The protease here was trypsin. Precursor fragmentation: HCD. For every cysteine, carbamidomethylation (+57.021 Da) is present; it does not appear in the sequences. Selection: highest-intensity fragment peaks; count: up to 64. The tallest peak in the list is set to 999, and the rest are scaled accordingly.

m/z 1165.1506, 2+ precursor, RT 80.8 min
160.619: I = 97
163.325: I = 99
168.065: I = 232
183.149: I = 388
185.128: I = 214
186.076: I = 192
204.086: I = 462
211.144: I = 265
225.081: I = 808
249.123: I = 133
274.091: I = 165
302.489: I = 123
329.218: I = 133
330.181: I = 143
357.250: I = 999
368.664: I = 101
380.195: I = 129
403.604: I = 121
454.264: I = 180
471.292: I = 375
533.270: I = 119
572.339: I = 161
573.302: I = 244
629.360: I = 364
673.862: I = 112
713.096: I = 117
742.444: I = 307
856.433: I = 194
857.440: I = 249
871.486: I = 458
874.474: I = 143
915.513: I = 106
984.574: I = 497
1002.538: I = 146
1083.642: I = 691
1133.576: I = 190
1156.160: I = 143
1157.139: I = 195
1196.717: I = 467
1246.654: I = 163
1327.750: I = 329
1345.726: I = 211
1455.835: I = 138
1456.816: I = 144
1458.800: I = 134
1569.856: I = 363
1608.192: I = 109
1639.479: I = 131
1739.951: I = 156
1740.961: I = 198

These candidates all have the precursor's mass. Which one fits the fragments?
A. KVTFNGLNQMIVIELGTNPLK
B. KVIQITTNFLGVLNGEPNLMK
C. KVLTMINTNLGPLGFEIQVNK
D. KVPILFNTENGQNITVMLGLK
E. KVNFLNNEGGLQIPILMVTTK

Choice A (KVTFNGLNQMIVIELGTNPLK). A count of matched b and y ions gives 20 for A, 0 for B, 0 for C, 0 for D and 1 for E.

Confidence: almost certain, 99%
Ions assigned: 357.25 = y3+; 1083.64 = y10+; 984.57 = y9+; 1196.72 = y11+; 871.49 = y8+; 471.29 = y4+; 629.36 = y6+; 1569.86 = y14+; 1327.75 = y12+; 742.44 = y7+; 211.14 = b2-NH3+; 857.44 = b8-NH3+; 573.30 = b5-NH3+; 1345.73 = b12+; 1740.96 = b16-NH3+; 1133.58 = b10+; 454.26 = y4-NH3+; 1246.65 = b11+; 572.34 = y5+; 1739.95 = y16+; 1002.54 = b9+; 874.47 = b8+; 1156.16 = p-H2O++; 1455.84 = y13+; 1458.80 = b13+; 329.22 = b3+; 249.12 = internal TF